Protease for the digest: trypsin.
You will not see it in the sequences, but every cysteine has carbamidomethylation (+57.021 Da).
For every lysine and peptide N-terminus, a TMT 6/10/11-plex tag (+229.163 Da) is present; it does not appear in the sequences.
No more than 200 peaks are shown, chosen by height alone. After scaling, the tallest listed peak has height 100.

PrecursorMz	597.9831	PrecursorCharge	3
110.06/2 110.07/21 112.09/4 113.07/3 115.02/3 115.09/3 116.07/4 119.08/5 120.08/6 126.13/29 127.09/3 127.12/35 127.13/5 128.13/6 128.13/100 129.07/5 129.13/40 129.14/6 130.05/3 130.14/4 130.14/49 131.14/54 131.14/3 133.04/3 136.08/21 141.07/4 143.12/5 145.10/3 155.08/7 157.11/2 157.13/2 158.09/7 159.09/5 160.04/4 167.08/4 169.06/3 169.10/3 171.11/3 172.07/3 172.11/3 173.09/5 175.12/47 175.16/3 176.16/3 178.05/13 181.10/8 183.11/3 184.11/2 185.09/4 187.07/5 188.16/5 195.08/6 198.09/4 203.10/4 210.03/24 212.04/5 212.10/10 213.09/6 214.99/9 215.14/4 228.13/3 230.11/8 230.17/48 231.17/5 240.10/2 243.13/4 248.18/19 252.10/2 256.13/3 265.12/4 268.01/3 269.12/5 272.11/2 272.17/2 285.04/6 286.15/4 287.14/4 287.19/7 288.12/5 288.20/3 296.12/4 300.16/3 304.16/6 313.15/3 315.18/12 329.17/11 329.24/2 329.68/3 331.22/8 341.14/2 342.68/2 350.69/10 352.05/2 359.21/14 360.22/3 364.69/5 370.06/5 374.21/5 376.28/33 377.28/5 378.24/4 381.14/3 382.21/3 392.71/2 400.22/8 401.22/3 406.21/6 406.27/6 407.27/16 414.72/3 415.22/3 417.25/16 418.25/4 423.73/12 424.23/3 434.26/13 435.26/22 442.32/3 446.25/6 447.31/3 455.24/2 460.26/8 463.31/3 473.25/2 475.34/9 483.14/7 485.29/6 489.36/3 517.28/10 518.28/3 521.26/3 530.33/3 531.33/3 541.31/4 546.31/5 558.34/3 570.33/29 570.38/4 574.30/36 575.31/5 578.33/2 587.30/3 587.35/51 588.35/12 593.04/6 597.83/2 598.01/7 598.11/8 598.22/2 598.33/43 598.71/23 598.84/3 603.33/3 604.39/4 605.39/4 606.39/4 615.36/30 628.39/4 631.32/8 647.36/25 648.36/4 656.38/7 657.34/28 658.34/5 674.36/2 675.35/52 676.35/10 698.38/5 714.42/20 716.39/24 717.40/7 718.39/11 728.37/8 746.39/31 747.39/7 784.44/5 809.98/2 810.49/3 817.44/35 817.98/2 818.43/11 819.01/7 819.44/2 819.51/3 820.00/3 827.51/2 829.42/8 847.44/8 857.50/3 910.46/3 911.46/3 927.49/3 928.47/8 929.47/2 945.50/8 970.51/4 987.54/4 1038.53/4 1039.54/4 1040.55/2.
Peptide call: ETGGTATQTEGILER, probability 0.99
Modifications: only the fixed ones
Chemical formula: C71[13C]4H127N20[15N]O29
Matched intensity: 55%
Bonds covered: 14 of 14
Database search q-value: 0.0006
Order taken from the database: none
Peak labels: 175.12 y1+, 304.16 y2+, 417.25 y3+, 530.33 y4+, 587.35 y5+, 716.39 y6+, 817.44 y7+, 945.50 y8+, 473.25 y8++, 359.21 b1+, 460.26 b2+, 517.28 b3+, 574.30 b4+, 675.35 b5+, 746.39 b6+, 847.44 b7+, 157.11 y1-H2O+, 158.09 y1-NH3+, 286.15 y2-H2O+, 287.14 y2-NH3+, 400.22 y3-NH3+, 698.38 y6-H2O+, 927.49 y8-H2O+, 928.47 y8-NH3+, 657.34 b5-H2O+, 728.37 b6-H2O+, 829.42 b7-H2O+, 331.22 a1+, 546.31 a4+, 647.36 a5+, 718.39 a6+, 819.44 a7+, 143.12 internal GI-CO, 145.10 internal TA-CO, 155.08 internal TA-H2O, 169.06 internal EG-H2O, 171.11 internal GI, 173.09 internal TA, 187.07 internal EG, 212.10 internal TQ-H2O, 215.14 internal LE-CO, 230.11 internal TQ, 243.13 internal LE, 288.12 internal TEG, 300.16 internal EGI, 112.09 R-NH3 immonium, 230.17 tag ion, 126.13 tag reporter, 127.12 tag reporter, 127.13 tag reporter, 128.13 tag reporter, 128.13 tag reporter, 129.13 tag reporter, 129.14 tag reporter, 130.14 tag reporter, 130.14 tag reporter, 131.14 tag reporter, 131.14 tag reporter, 231.17 tag ion 13C, 360.22 b1+ 13C, 401.22 y3-NH3+ 13C, 418.25 y3+ 13C, 518.28 b3+ 13C, 575.31 b4+ 13C, 588.35 y5+ 13C, 648.36 a5+ 13C, 658.34 b5-H2O+ 13C, 676.35 b5+ 13C, 717.40 y6+ 13C, 747.39 b6+ 13C, 929.47 y8-NH3+ 13C